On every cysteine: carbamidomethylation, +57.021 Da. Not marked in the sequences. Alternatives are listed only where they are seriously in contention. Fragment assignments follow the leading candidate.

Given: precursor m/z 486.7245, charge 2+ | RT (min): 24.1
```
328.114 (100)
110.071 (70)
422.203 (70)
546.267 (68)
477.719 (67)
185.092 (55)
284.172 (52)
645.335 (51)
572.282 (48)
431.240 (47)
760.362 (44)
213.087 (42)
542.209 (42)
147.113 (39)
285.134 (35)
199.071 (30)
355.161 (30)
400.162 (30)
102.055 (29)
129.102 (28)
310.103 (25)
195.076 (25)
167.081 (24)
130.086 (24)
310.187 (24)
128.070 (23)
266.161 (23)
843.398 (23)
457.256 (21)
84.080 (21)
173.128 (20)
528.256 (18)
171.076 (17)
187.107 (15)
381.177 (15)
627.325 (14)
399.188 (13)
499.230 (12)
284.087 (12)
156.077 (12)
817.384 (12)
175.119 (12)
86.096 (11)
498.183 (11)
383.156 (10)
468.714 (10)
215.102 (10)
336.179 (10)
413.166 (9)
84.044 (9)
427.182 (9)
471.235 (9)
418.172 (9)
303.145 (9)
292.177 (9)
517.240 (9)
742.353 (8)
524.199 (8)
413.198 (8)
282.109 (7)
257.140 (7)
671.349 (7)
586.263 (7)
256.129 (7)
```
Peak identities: 84.044 imm. E-H2O, 84.080 imm. K-NH3, 102.055 imm. E, 110.071 imm. H, 128.070 a1, 129.102 y1-H2O, 130.086 y1-NH3, 147.113 y1, 185.092 a2, 187.107 internal DV-CO, 195.076 b2-H2O, 213.087 b2, 215.102 internal DV, 257.140 internal FH-CO, 266.161 y2-H2O, 284.172 y2, 285.134 internal FH, 310.103 b3-H2O, 328.114 b3, 399.188 a4, 400.162 internal DFH, 427.182 b4, 431.240 y3, 477.719 prec-H2O²⁺, 499.230 internal VDFH, 524.199 b5-H2O, 528.256 y4-H2O, 542.209 b5, 546.267 y4, 627.325 y5-H2O, 645.335 y5, 742.353 y6-H2O, 760.362 y6, 817.384 y7
Best match: (+26)-EGDVDFHK
Estimated confidence: tentative, 50%

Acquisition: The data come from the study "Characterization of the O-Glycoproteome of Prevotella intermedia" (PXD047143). Sample organism: Prevotella intermedia ATCC 25611 = DSM 20706. Experimental condition: strain: ATCC 25611. The digesting enzyme was trypsin. Mass spectrometer used: Orbitrap Fusion Lumos.